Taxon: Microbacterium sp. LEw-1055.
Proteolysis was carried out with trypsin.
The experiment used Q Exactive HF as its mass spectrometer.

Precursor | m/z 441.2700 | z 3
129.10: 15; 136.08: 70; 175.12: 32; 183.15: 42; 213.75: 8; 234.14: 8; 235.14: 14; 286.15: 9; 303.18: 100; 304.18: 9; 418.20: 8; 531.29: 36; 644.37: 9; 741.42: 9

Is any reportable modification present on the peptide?
No.

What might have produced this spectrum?
KGKVPAPIIDQR
P(correct): 99%

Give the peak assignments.
175.12 → y1
286.15 → y2-NH3
303.18 → y2
418.20 → y3
531.29 → y4
644.37 → y5
741.42 → y6

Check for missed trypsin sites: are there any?
No cut occurred after K1 and K3, so the count is 2.

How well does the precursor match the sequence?
Theoretical m/z 441.2699; mass error +0.3 ppm.